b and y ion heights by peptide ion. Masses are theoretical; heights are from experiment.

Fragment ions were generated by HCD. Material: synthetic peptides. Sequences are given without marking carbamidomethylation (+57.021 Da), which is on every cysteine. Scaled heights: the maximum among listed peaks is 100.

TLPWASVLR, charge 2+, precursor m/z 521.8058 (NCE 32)
175.119=3.0 "y1"
215.139=10.0 "b2"
288.203=1.0 "y2"
366.214=2.0 "y6(2+)"
387.271=1.0 "y3"
414.740=100.0 "y7(2+)"
474.303=11.0 "y4"
545.341=50.0 "y5"
731.420=34.0 "y6"
828.473=55.0 "y7"

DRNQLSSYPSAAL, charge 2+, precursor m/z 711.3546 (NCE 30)
132.102=16.0 "y1"
203.139=22.0 "y2"
272.135=1.0 "b2"
274.176=4.0 "y3"
361.208=1.0 "y4"
386.178=1.0 "b3"
458.261=47.0 "y5"
482.728=7.0 "b8(2+)"
514.237=6.0 "b4"
531.254=4.0 "b9(2+)"
574.770=3.0 "b10(2+)"
610.289=4.0 "b11(2+)"
621.324=6.0 "y6"
627.321=18.0 "b5"
645.807=4.0 "b12(2+)"
714.353=13.0 "b6"
801.385=24.0 "b7"
964.448=100.0 "b8"
1148.533=9.0 "b10"
1219.570=16.0 "b11"
1290.607=7.0 "b12"

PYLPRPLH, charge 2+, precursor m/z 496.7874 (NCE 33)
156.077=41.0 "y1"
261.123=58.0 "b2"
269.161=2.0 "y2"
310.187=2.0 "y5(2+)"
366.214=8.0 "y3"
366.729=3.0 "y6(2+)"
374.207=7.0 "b3"
522.315=2.0 "y4"
619.367=100.0 "y5"
627.361=2.0 "b5"
732.452=50.0 "y6"
837.498=9.0 "b7"
895.515=39.0 "y7"